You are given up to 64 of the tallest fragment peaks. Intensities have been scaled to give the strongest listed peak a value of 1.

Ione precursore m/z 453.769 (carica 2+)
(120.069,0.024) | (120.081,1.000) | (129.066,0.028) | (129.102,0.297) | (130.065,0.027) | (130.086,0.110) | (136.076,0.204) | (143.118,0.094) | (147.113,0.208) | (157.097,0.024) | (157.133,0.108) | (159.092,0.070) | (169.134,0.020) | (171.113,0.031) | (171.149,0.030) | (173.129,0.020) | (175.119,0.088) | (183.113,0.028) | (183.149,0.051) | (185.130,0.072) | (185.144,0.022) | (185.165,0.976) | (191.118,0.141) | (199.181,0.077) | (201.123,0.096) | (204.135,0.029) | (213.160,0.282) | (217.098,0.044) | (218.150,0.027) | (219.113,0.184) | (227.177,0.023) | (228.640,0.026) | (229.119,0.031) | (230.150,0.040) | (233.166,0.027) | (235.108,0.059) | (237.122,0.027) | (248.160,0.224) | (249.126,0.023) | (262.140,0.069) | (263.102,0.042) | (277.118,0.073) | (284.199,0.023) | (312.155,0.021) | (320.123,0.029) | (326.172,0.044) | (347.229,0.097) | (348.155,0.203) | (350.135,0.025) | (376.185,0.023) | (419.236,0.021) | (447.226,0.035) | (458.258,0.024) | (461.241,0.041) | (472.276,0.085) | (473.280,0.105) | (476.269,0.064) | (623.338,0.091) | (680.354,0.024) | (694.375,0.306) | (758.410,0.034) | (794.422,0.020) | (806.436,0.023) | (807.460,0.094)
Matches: {"VLAFEVTK": "99%"}
Mods: none
Chemical formula: C43H71N9O12
Monoisotopic mass: 905.5222 Da
Explained intensity: 75%
Bond coverage: 7 of 7
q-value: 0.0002
Measured neutral mass: 905.523 Da
Order not shown by the fragments: none
Ion assignments:
m/z 120.081: imm. F
m/z 185.165: a2
m/z 694.375: y6
m/z 129.102: y1-18
m/z 213.160: b2
m/z 248.160: y2
m/z 147.113: y1
m/z 348.155: int. AFE
m/z 219.113: int. AF
m/z 191.118: int. AF-28
m/z 130.086: y1-17
m/z 157.133: int. LA-28
m/z 347.229: y3
m/z 201.123: int. VT
m/z 807.460: y7
m/z 623.338: y5
m/z 277.118: int. FE
m/z 185.130: int. LA
m/z 476.269: y4
m/z 461.241: int. LAFE
m/z 230.150: y2-18
m/z 447.226: int. AFEV
m/z 229.119: int. EV
m/z 183.113: int. VT-18
m/z 458.258: y4-18
m/z 284.199: b3
m/z 376.185: int. FEV
m/z 173.129: int. VT-28

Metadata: Enzyme: trypsin. The mass spectrometer used was Q Exactive HF, with HCD as the fragmentation method.